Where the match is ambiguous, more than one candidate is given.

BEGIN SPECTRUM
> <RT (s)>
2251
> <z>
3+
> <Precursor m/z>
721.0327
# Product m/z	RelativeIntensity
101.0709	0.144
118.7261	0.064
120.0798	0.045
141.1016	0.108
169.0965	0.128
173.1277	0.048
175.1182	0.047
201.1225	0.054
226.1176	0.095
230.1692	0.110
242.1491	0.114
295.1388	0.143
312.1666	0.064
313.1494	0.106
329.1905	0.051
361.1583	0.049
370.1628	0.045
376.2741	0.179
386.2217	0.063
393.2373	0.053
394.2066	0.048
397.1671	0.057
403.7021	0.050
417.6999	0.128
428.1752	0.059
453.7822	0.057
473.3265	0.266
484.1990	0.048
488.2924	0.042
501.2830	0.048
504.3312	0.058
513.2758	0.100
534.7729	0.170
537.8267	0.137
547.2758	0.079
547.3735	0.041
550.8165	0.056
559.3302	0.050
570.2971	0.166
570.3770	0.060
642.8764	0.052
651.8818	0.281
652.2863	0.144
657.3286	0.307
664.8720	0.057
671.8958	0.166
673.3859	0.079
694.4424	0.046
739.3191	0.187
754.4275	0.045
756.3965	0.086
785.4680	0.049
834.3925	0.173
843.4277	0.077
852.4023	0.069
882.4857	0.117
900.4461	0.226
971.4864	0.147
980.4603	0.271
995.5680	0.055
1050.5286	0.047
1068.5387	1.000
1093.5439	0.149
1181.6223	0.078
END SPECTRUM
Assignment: (+229.16)-SS(+79.97)PASLQLPAGSVSGPSPGR
Chance of being right: 50%
Other contenders: (+229.16)-S(+79.97)SPASLQLPAGSVSGPSPGR - 45%
Source protein: WW domain-containing transcription regulator 1 (wwtr1, Q307I6)
Location: 79-98
Protein's organism: Danio rerio
Measured neutral mass: 2160.076 Da
Annotation (first sequence): 1068.54 [y(12)]; 657.33 [y(7)]; 980.46 [b(7)]; 900.45 [y(10)]; 739.32 [b(5)]; 834.39 [b(6)-H2O]; 534.77 [y(12)^2+]; 570.30 [y(6)]; 1093.54 [b(8)]; 971.49 [y(11)]; 101.07 [Q immonium]; 652.29 [b(4)]; 169.10 [int PA]; 882.49 [b(7)-H3PO4]; 242.15 [int LQ]; 230.17 [intact tag]; 141.10 [int PA-CO]; 313.15 [int PAGS]; 513.28 [y(5)]; 226.12 [int PAG]; 756.40 [y(8)]; 1181.62 [y(13)]; 843.43 [y(9)]; 852.40 [b(6)]; 312.17 [y(3)-NH3]; 386.22 [b(2)-H3PO4]; 995.57 [b(8)-H3PO4]; 201.12 [int SL]; 329.19 [y(3)]; 484.20 [b(2)]; 173.13 [int SL-CO]; 175.12 [y(1)]; 1050.53 [y(12)-H2O]; 754.43 [b(6)-H3PO4]

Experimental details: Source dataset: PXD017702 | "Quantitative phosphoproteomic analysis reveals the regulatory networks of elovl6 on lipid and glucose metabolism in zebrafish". The biological source of the sample is Danio rerio. Recorded for this sample: material: liver; extract: IMAC phosphopeptide enrichment; tmt mix: wild type and elovl6 knockout livers. Peptides were generated by digestion with trypsin. Note that the data were acquired on Q Exactive Plus with HCD fragmentation.